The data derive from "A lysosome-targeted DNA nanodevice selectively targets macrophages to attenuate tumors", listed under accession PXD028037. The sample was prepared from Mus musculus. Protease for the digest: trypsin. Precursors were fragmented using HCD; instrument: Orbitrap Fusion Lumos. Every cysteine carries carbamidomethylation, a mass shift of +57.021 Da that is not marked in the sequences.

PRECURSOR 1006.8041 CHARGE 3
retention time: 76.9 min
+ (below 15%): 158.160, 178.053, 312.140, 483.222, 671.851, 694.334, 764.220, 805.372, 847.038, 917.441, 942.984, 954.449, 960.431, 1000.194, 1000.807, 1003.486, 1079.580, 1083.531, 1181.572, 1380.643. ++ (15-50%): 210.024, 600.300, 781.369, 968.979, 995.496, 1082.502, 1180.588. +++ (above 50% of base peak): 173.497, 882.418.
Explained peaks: 600.300 b5, 694.334 y6, 781.369 y7, 882.418 y8, 954.449 b8, 960.431 y18-NH3++, 995.496 y9, 1000.807 precursor-H2O+++, 1082.502 b9, 1180.588 y11, 1380.643 y13
Match: VEDKQPEQQPAVCEAEGQLTSTSETTR
Confidence: 0.90
PTMs: only the fixed ones
Calculated mass: 3017.3884 Da
Observed mass: 3017.390 Da
Order taken from the database: V1-Q5, P6-Q8, P10-E14, A15-E16, G17-Q18, T22-R27